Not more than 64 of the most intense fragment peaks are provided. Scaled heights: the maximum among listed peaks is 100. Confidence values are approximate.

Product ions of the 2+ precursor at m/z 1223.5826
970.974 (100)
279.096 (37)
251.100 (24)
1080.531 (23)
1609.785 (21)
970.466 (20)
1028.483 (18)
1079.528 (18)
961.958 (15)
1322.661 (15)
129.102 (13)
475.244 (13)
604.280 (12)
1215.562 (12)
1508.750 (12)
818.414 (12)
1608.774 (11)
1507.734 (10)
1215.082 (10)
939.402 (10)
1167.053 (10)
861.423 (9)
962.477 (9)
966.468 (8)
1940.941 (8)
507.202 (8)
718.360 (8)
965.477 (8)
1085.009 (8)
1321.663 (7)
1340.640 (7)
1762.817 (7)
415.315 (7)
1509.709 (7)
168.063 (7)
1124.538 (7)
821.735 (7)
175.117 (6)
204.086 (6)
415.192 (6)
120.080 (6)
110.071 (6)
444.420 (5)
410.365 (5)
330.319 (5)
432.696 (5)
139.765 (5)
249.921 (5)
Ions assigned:
475.24 → y(4)
604.28 → y(5) +E
818.41 → y(7) +TL
965.48 → y(8) +F
1079.53 → y(9) +N
1321.66 → y(10) +K[GG]
1507.73 → y(11) +W
1608.77 → y(12) +T
970.47 → y(15)²⁺ +PSF
279.10 → b(2) +DY
507.20 → b(4) +ID
939.40 → b(8)
129.10 → y(1)-H2O
961.96 → y(15)-NH3²⁺
251.10 → a(2)
120.08 → immonium F
1080.53 → y(9) 13C
1609.79 → y(12) 13C
Ranked matches:
1. DYIDPSFTWK[GG]NFTLEEQAK, very high
PTMs: a diglycine remnant of ubiquitin on K10
Chemical formula: C112H160N26O36
Theoretical neutral mass: 2445.1489 Da
Precursor error: +0.7 ppm
Bond coverage: 10 of 18
Measured neutral mass: 2445.151 Da
Order not fixed by the main ion series: D1-Y2, I3-D4, P5-F7, T13-L14, E16-K19

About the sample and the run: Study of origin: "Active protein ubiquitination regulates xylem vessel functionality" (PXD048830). The sample was prepared from Arabidopsis thaliana. Urea lysis, filter-aided trypsin digestion, K-ε-GG immunoaffinity enrichment of ubiquitinated peptides, label-free; EASY-nLC 1200 C18 115 min gradient, Q Exactive Plus, data-dependent TOP15. Experimental condition: material: seedling; treatment: dexamethasone (DEX); dose: 10 uM; time: 6 h; medium: Murashige and Skoog medium; extract: ubiquitin remnant (K-ε-GG) peptide immunoprecipitation. Cleavage enzyme: trypsin. MS2 spectra: HCD, acquired on Q Exactive Plus.